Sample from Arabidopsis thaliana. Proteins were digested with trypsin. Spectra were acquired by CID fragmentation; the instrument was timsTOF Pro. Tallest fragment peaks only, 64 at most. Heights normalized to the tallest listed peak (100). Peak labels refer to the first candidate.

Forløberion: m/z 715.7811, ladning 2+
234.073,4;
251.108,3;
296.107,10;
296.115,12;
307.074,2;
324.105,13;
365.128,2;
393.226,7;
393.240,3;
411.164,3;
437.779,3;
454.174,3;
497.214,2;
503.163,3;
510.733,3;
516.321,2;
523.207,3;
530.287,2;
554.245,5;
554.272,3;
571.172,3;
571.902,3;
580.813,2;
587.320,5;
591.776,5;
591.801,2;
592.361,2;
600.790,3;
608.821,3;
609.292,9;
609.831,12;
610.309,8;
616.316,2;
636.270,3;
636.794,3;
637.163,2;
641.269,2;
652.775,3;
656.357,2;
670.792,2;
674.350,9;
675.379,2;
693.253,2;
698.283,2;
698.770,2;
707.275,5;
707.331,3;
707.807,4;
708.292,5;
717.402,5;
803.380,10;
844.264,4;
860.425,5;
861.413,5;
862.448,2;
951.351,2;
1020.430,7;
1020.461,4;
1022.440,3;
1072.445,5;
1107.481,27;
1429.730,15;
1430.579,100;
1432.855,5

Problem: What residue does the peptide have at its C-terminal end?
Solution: R, arginine.

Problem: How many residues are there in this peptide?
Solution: Residue count: 12.

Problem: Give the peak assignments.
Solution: 393.226 is y3, 530.287 is y4, 587.320 is y5, 674.350 is y6, 803.380 is y7, 860.425 is y8, 1020.430 is y9, 510.733 is y9++, 1107.481 is y10, 554.245 is y10++, 324.105 is b2, 571.172 is b4, 844.264 is b7, 296.107 is a2, 707.275 is prec-NH3++, 1430.579 is prec, 411.164 is int. ESGH

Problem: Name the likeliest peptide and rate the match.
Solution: C[+57.0215]YSC[+57.0215]GESGHFAR
Estimated confidence: secure
Other contenders: none in contention

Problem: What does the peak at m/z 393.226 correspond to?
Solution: The peak at m/z 393.226 belongs to y3, i.e. the last 3 residues (FAR), charge 1+.